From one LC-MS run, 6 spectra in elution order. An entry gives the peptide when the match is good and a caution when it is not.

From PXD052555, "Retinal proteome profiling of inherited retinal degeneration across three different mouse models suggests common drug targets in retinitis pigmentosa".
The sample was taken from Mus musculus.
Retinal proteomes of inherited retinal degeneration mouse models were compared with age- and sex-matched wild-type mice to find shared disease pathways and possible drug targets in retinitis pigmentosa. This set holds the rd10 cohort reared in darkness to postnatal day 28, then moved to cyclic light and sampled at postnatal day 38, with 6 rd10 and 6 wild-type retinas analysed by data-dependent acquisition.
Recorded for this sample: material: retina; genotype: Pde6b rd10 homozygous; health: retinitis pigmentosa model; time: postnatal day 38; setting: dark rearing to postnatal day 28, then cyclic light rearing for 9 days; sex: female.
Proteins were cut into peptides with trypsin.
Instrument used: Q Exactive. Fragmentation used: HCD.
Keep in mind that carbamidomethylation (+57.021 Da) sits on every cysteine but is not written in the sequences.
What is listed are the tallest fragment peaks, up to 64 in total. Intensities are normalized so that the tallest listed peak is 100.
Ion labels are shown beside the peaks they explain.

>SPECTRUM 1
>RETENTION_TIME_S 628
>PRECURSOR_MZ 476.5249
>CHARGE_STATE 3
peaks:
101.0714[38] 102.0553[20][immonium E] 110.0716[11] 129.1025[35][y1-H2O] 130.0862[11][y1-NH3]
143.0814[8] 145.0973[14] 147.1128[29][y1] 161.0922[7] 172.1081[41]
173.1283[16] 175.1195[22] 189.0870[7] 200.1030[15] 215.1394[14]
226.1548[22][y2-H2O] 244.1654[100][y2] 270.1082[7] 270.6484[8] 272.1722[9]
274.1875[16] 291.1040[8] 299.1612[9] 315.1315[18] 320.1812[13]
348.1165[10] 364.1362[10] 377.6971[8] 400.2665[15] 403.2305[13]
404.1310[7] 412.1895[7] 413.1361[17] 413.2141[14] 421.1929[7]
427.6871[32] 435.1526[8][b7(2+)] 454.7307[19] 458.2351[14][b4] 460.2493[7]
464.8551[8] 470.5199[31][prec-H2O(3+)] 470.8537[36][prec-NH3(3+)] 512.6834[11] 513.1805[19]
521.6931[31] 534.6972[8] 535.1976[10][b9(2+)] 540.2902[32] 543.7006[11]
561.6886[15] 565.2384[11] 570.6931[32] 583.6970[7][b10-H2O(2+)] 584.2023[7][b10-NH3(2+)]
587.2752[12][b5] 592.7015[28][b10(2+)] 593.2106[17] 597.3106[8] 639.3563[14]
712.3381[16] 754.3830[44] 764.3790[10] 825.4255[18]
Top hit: RTAEEEDEADPK + a calcium ion in place of two protons (+37.947 Da) (site open), probability 0.90

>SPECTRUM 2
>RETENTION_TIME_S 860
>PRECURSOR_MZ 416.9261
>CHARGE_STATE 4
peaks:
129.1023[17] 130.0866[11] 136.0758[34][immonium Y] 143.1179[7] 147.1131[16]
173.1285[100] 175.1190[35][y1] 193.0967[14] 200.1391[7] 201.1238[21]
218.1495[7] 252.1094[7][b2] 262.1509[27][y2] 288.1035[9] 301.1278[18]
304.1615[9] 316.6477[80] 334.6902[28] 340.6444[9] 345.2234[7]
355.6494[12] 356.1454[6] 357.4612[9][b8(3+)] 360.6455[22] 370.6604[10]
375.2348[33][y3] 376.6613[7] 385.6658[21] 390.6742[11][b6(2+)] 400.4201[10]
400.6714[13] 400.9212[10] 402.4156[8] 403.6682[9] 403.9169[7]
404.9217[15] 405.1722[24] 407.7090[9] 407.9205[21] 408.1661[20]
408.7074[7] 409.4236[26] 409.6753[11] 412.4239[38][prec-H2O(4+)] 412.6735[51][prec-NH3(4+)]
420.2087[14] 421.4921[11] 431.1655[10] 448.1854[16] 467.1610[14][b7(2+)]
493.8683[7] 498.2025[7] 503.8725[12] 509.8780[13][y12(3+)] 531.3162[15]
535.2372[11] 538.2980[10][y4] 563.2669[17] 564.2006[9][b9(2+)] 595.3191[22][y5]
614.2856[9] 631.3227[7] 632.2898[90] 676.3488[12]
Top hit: HNERQDDHGYISR with a calcium ion in place of two protons (+37.947 Da); the site is not settled, probability 0.90

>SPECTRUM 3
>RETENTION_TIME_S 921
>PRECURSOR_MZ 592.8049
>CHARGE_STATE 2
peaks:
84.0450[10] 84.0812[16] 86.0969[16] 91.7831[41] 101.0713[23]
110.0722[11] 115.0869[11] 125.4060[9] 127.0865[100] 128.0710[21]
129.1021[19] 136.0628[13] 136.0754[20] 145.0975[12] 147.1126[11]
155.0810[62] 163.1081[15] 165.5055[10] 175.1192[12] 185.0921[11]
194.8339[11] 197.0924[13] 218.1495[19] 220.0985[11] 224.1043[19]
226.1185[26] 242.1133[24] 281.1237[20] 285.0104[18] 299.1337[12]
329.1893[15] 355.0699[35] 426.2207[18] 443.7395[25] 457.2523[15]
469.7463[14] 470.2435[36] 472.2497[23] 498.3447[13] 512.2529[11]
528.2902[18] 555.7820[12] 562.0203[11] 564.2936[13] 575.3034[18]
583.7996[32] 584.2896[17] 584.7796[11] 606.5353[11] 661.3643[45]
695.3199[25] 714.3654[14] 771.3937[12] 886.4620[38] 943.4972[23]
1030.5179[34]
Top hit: no confident match

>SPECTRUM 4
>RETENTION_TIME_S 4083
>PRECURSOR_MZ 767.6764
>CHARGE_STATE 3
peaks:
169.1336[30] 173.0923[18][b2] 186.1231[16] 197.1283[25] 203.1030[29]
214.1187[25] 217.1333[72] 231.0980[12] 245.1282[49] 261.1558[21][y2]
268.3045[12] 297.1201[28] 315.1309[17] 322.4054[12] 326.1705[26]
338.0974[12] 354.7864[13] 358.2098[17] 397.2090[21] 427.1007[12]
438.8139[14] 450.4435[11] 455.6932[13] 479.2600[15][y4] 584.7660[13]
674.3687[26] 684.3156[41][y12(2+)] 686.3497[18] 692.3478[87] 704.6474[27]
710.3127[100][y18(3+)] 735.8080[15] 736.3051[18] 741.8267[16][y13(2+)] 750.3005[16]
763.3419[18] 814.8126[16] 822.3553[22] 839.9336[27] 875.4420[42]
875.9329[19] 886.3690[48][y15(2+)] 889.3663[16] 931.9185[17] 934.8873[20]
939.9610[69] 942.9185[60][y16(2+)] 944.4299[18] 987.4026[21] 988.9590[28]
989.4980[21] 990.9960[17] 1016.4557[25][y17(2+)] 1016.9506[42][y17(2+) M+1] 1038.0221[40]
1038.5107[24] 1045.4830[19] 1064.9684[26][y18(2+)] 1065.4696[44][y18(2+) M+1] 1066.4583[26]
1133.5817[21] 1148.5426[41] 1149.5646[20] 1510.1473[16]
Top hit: ATPFIECN[+0.9840]GGRGTCHYFANK, probability 0.90

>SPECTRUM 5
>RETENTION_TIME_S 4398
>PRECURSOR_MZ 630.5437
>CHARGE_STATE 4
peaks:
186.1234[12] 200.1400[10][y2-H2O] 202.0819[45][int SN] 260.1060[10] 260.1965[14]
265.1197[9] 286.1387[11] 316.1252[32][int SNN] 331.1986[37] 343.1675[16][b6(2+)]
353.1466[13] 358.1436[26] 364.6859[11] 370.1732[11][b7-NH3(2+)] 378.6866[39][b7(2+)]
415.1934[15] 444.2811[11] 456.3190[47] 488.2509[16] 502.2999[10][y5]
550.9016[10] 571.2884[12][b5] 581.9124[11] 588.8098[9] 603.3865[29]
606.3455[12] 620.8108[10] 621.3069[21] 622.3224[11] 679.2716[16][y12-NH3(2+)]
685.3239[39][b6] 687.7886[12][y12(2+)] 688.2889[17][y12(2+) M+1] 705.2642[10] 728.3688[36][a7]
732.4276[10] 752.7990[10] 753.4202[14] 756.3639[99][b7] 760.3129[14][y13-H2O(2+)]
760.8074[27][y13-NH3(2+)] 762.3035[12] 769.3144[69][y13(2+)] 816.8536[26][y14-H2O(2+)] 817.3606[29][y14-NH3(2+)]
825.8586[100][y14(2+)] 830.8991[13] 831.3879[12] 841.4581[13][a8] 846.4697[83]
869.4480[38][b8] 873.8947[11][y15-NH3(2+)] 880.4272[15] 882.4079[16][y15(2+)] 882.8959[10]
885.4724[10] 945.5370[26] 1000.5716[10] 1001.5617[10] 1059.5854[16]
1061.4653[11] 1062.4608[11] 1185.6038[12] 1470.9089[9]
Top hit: TSRPENAIIYSNNEDFQVGQAK and a potassium ion in place of a proton (+37.956 Da), position not fixed by the fragments, probability 0.40 or something unlisted, probability 0.60

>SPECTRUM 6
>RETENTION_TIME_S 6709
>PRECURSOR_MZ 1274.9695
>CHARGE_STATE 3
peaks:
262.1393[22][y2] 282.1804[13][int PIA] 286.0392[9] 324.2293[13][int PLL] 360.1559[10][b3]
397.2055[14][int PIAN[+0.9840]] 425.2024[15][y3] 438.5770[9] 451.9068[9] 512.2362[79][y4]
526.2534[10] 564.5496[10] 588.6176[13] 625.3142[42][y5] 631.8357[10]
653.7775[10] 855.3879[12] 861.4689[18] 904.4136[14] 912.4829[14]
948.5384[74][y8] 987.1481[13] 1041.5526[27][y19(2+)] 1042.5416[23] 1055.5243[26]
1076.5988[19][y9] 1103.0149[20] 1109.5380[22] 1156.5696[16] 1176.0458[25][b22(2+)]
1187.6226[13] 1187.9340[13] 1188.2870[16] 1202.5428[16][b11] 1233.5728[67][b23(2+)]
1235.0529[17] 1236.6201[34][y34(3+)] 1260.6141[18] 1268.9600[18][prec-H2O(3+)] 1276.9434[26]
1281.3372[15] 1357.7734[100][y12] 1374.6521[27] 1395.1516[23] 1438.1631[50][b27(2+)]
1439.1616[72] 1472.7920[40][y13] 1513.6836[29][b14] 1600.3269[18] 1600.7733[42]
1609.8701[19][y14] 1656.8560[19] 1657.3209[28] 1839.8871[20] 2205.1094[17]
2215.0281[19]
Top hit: DFPIAN[+0.9840]GDRQSPVDIDTATAQHDPALQPLLISYDK, probability 0.80 or something unlisted, probability 0.20